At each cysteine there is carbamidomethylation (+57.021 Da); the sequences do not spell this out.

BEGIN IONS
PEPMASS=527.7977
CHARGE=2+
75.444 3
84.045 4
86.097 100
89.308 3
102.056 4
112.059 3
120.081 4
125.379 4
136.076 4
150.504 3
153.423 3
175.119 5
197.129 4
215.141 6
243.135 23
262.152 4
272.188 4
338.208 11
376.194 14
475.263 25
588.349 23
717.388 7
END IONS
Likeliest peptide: [Gln->pyro-Glu]-QLLEIVNSR
Confidence: 99%
Runners-up: none
Calculated monoisotopic mass: 1053.5819 Da; Mass error: -1.0 ppm; Matched intensity: 89%; From protein: Kinesin-like protein KIF22 (SMACR_07711, A0A8S8ZZB3); Location: 829-837; Organism: Sordaria macrospora; Measured neutral mass: 1053.581 Da; Stretches of unproven order: Q1-L3
Labelled peaks:
175.119	y1
262.152	y2
376.194	y3
475.263	y4
588.349	y5
717.388	y6
338.208	b3
84.045	a1
197.129	a2
215.141	internal LE-CO
243.135	internal LE
86.097	immonium L/I
102.056	immonium E

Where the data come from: The sample originates from Sordaria macrospora. Sample conditions: material: mycelium, biotin affinity-enriched proteins; medium: Biomalt maize medium. The digest was prepared with trypsin. Analysis was carried out on Q Exactive HF. Processing: isotope clusters collapsed and converted to charge 1; other peaks left as measured.